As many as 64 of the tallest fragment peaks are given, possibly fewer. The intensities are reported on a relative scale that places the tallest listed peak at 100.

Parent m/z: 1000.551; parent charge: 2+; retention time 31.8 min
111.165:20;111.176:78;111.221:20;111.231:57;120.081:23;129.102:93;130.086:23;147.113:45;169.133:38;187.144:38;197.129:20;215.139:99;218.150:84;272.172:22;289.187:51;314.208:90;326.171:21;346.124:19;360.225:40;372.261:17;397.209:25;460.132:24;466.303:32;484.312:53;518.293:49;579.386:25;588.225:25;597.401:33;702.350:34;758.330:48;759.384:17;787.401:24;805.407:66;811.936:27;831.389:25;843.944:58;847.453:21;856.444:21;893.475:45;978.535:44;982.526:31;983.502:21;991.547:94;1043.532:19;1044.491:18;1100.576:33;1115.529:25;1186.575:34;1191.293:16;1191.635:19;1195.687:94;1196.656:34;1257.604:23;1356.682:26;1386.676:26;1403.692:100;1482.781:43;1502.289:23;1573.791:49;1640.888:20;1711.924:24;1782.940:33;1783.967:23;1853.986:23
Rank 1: TLVLGLPVRMDGTEGTAAAK (70%); else TLVLGIPVRMDGTEGTAAAK (30%)
The sequence fits with Ile and with Leu.
Peak annotations (top candidate): {"147.113": "y1", "218.150": "y2", "289.187": "y3", "360.225": "y4", "518.293": "y6", "805.407": "y9", "1403.692": "y14", "702.350": "y14^2", "1573.791": "y16", "787.401": "y16^2", "843.944": "y17^2", "893.475": "y18^2", "215.139": "b2", "314.208": "b3", "484.312": "b5", "597.401": "b6", "1195.687": "b11", "1482.781": "b14", "1782.940": "b18", "1853.986": "b19", "129.102": "y1-H2O", "130.086": "y1-NH3", "1386.676": "y14-NH3", "197.129": "b2-H2O", "466.303": "b5-H2O", "579.386": "b6-H2O", "811.936": "b16-H2O^2", "847.453": "b17-H2O^2", "187.144": "a2", "991.547": "prec-H2O^2"}

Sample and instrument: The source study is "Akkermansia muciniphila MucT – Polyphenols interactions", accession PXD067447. The sample material stems from Akkermansia muciniphila ATCC BAA-835. The digestion used trypsin. These are HCD spectra acquired on Orbitrap Exploris 480.